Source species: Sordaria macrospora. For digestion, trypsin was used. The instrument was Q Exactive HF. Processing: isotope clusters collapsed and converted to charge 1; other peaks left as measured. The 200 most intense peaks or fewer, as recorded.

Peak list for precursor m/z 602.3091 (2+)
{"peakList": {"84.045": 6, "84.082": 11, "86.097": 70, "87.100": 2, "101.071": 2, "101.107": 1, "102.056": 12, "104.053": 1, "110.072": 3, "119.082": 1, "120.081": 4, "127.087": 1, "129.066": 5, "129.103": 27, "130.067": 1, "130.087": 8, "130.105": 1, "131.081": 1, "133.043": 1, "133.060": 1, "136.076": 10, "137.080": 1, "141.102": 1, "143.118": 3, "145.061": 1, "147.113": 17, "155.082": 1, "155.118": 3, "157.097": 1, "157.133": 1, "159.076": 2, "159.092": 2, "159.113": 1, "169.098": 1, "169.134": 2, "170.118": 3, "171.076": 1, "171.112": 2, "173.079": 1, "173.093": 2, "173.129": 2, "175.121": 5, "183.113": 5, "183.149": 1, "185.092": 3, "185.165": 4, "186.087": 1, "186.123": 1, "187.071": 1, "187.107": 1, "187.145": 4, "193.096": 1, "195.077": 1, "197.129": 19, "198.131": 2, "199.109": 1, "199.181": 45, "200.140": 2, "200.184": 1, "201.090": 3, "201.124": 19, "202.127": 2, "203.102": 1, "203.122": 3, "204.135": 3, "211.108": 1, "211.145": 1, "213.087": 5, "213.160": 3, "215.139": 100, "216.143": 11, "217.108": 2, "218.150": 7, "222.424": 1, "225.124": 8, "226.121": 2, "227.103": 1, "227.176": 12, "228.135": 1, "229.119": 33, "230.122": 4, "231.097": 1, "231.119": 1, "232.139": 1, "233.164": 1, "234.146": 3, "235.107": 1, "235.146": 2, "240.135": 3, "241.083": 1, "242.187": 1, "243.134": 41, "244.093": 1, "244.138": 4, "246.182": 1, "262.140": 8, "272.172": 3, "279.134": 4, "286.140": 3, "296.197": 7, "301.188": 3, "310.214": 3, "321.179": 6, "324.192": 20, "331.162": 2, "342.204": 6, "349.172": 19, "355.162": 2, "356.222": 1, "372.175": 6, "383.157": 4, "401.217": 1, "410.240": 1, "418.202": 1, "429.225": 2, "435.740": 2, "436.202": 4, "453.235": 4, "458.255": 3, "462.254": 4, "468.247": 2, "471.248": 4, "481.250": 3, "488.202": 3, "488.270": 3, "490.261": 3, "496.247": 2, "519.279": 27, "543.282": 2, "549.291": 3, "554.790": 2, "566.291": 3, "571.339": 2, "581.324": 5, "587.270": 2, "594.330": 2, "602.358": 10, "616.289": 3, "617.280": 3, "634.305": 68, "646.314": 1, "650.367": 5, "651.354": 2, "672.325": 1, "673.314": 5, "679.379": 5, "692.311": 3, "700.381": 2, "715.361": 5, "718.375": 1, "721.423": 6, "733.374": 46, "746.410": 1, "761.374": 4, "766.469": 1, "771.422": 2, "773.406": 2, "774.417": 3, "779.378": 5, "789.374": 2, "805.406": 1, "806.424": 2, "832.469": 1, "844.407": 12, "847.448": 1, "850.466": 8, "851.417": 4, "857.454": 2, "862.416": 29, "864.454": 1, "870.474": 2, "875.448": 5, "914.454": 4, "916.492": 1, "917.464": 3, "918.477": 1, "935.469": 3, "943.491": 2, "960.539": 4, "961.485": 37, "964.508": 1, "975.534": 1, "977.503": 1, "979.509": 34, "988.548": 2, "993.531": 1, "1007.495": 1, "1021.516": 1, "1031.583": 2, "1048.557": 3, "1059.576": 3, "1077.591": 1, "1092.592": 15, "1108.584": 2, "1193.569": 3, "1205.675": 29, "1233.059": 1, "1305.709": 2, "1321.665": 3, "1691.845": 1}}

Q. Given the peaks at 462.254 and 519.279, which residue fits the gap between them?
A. They sit 57.025 apart, and that matches glycine (G) (residue mass 57.021).

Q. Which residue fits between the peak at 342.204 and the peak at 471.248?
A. That is a gap of 129.044, so it matches glutamate (E) (residue mass 129.043).

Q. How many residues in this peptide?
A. Its length is 11 residues.

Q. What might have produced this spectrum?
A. EIVEVN[Deamidated]GLSDK, probability 99%

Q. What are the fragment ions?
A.
147.11 y1
262.14 y2
349.17 y3
462.25 y4
519.28 y5
634.31 y6
733.37 y7
862.42 y8
961.49 y9
481.25 y9²⁺
243.13 b2
342.20 b3
471.25 b4
129.10 y1-H2O
130.09 y1-NH3
331.16 y3-H2O
616.29 y6-H2O
617.28 y6-NH3
715.36 y7-H2O
844.41 y8-H2O
225.12 b2-H2O
324.19 b3-H2O
453.24 b4-H2O
102.06 a1
215.14 a2
143.12 int. GL-CO
171.11 int. GL
173.13 int. LS-CO
183.11 int. LS-H2O
185.17 int. IV-CO
201.12 int. LS
211.11 int. VE-H2O
213.16 int. IV
229.12 int. VE
286.14 int. N[Deamidated]GL
84.05 immonium E-H2O
84.08 immonium K-NH3
86.10 immonium L/I
101.11 immonium K
87.10 immonium L/I 13C
130.11 y1-H2O 13C
202.13 int. LS 13C
216.14 a2 13C
230.12 int. VE 13C
244.14 b2 13C

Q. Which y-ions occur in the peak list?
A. y1, y2, y3, y4, y5, y6, y7, y8 and y9.